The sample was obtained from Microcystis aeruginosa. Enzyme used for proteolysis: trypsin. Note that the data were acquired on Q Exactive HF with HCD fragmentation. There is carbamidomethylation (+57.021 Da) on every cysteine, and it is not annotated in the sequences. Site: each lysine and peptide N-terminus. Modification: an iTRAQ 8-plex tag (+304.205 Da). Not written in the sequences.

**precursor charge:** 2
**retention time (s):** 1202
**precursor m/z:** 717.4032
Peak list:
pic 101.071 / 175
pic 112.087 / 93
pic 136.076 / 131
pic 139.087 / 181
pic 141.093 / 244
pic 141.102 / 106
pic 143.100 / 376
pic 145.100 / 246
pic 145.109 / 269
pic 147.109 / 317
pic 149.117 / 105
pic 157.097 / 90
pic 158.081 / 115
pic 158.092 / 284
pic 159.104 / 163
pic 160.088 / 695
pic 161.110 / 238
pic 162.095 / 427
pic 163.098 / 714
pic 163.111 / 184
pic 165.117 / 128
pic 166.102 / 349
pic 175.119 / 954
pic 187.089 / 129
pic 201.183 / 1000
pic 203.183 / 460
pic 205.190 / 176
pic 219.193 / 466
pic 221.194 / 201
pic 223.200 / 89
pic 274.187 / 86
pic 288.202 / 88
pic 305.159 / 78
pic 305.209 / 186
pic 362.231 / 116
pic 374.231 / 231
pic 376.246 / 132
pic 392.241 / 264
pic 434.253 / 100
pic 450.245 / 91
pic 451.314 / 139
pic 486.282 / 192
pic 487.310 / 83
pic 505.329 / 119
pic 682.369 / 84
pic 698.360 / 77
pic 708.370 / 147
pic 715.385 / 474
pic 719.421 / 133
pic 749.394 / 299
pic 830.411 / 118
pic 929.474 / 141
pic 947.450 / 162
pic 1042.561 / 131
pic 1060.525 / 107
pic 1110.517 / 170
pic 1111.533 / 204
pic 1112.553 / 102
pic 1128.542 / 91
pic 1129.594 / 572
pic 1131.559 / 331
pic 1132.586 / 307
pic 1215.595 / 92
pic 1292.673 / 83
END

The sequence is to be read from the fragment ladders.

The 2+ precursor ion, m/z 717.4032, has neutral mass 1432.792 Da.

y ions read from the C-terminal end; the starting point is water plus a proton (19.018):
y1 175.119: +156.101 = R
y2 288.202: +113.083 = L/I
y? 715.385: +427.183 = an unassigned stretch
y? 830.411: +115.026 = D
y? 929.474: +99.063 = V
y? 1042.561: +113.087 = L/I
Last y ion to whole peptide (MH+): 391.24 = S with the terminal +304.21

b-ion series, N-terminus onward, starting at 1.007 (a proton):
b1 392.241: +391.234 = S with the terminal +304.21
b2 505.329: +113.088 = L/I
b4 719.421: +214.092 = a gap (could be D + V, in either order)

These singly charged ions give only part of the sequence: SLVD(427.183 Da)LR. Any L could be I.

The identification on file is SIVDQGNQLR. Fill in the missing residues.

QGNQ accounts for the 427.183 gap (calc. 427.182).
The peptide's calculated mass is 1432.794 Da.

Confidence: 0.99
Peak annotations:
| m/z | ion |
|---|---|
| 175.119 | y1 |
| 1129.594 | b8-NH3 |
| 715.385 | y6 |
| 158.092 | y1-NH3 |
| 392.241 | b1 |
| 305.209 | tag ion |
| 101.071 | Imm-Q |
| 929.474 | y8 |
| 719.421 | b4 |
| 1042.561 | y9 |
| 505.329 | b2 |
| 830.411 | y7 |
| 112.087 | Imm-R-NH3 |
| 288.202 | y2 |
| 487.310 | b2-H2O |
| 698.360 | y6-NH3 |